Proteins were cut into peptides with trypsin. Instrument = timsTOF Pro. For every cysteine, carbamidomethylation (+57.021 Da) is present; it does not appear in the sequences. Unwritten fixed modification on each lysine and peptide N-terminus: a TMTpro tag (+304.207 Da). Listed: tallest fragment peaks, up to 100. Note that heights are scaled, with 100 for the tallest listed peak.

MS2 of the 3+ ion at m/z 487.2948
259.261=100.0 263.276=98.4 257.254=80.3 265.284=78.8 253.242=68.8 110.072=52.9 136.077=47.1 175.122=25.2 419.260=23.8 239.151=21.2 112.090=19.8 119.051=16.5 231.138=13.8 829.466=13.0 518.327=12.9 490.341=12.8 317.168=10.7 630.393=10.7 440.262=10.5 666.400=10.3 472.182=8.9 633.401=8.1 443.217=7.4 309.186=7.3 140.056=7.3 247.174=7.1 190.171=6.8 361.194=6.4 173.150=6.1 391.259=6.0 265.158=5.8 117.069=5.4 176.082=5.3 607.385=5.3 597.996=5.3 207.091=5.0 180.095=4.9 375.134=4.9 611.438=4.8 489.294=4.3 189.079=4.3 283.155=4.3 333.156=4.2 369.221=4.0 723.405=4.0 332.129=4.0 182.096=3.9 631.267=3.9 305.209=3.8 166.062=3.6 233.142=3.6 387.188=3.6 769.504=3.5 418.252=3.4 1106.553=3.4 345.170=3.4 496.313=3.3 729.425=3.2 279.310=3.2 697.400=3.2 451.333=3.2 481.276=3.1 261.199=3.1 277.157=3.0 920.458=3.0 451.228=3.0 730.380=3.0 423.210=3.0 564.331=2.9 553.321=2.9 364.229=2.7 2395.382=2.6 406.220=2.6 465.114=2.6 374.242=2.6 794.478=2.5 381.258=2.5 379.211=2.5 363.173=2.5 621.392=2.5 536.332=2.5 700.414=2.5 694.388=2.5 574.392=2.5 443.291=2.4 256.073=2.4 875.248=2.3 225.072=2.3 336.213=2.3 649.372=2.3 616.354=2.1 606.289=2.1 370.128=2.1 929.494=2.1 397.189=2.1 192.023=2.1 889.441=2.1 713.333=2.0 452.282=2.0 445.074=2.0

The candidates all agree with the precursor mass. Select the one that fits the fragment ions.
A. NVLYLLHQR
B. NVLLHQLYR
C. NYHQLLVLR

The answer is NVLYLLHQR, option A.

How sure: very strong
Assigned peaks:
y1	175.122
y4	553.321
y5	666.400
y6	829.466
b1	419.260
b2	518.327
b4	794.478
y3-NH3	423.210
y5-NH3	649.372
a1	391.259
Imm-H	110.072
Imm-Y	136.077